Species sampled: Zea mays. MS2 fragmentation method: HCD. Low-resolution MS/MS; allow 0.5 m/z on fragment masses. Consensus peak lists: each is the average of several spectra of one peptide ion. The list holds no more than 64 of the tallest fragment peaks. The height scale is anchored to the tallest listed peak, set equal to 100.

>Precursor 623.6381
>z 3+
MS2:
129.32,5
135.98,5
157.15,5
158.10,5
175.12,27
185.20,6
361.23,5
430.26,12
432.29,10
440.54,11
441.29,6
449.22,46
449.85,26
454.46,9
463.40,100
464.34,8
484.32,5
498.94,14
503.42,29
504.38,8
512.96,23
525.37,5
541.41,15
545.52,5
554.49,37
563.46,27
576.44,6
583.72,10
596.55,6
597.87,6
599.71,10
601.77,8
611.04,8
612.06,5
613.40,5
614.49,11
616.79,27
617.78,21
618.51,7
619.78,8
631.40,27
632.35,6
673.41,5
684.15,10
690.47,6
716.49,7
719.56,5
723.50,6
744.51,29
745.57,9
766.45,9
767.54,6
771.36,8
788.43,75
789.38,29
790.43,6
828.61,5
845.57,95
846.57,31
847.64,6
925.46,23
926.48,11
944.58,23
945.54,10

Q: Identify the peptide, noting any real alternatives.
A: RSGEWGDHVTLQAAADR
How sure: 99%

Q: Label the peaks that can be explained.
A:
463.40,b8++
845.57,y8
788.43,b7
554.49,b10-H2O++
846.57,y8 isotope
789.38,b7 isotope
744.51,y7
503.42,y5
631.40,y6
563.46,b10++
175.12,y1
512.96,b9++
925.46,b8
944.58,y9
541.41,y10++
430.26,b4
926.48,b8 isotope
684.15,b12++
945.54,y9 isotope
432.29,y4
745.57,y7 isotope
454.46,b8-H2O++
771.36,b7-NH3
619.78,b11++
504.38,y5 isotope
632.35,y6 isotope
673.41,b6
719.56,b13++
157.15,y1-H2O
361.23,y3
613.40,y6-H2O

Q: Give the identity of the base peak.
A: m/z 463.40 is identified as b8++, representing the first 8 residues (RSGEWGDH), charge 2+.

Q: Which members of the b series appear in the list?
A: b4, b6, b7, b8, b9, b10, b11, b12 and b13.

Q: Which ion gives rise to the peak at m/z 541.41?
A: The peak at m/z 541.41 is y10++: the last 10 residues (HVTLQAAADR), charge 2+.

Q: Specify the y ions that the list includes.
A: y1, y3, y4, y5, y6, y7, y8, y9 and y10.